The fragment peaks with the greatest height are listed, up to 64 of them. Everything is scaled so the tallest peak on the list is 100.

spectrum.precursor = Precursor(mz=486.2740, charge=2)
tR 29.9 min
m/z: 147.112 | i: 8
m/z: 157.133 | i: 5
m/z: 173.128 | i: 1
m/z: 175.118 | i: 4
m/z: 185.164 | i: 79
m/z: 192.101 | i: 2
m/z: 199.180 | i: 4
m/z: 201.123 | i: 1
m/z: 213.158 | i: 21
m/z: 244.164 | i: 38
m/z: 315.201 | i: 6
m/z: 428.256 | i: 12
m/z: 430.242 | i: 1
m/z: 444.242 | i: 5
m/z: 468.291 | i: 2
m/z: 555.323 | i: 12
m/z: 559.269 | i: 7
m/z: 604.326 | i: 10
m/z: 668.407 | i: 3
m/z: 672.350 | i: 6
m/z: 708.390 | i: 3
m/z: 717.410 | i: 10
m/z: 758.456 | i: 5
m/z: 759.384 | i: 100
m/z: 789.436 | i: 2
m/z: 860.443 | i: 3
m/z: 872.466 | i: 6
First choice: VISLDEAPK
Match probability: 99%
Not ruled out: nothing close
Mods: none
Error: -0.1 ppm
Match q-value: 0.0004
Measured neutral mass: 970.533 Da
Peak annotations: 147.112 [y1], 173.128 [int IS-28], 185.164 [a2], 201.123 [int IS], 213.158 [b2], 244.164 [y2], 315.201 [y3], 444.242 [y4], 559.269 [y5], 672.350 [y6], 759.384 [y7], 872.466 [y8]

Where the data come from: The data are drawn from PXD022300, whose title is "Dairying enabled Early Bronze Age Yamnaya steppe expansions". Experimental condition: organism: Homo sapiens; material: dental calculus (ancient). The protein sample was treated with trypsin for digestion. Recorded on Q Exactive HF.